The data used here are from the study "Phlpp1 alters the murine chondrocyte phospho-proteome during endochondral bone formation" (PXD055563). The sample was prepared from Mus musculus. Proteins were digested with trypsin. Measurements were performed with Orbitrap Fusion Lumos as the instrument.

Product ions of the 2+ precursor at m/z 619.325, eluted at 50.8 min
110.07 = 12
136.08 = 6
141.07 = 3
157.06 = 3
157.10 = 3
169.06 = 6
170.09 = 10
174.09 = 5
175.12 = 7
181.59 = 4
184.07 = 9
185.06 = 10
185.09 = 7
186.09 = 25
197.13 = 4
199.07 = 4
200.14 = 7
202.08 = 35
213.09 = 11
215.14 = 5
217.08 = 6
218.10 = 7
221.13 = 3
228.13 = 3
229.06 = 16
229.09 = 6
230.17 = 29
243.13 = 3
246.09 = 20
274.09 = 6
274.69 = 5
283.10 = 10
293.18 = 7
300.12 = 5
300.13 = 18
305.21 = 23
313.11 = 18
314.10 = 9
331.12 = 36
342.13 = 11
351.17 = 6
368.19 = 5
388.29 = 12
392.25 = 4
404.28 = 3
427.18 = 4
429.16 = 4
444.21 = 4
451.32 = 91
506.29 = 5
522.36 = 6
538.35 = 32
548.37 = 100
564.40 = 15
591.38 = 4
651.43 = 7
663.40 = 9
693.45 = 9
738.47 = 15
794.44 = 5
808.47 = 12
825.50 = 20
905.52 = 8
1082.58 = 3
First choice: NSELMDPK(+304.21) (0.99)
Modifications: a TMTpro tag on K8
Chemical formula: C46[13C]7H89N11[15N]2O18S
Theoretical neutral mass: 1236.6345 Da
Matched intensity: 49%
Bond coverage: 6 of 7
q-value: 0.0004
Organism: Mus musculus
Explained peaks: y1 451.32, y2 548.37, y3 663.40, y4 794.44, b2 202.08, b3 331.12, b4 444.21, b2-H2O 184.07, b2-NH3 185.06, b3-H2O 313.11, b3-NH3 314.10, b4-NH3 427.18, a2 174.09, internal DP-CO 185.09, internal SE-H2O 199.07, internal DP 213.09, internal EL-CO 215.14, internal SE 217.08, internal EL 243.13, whole tag 305.21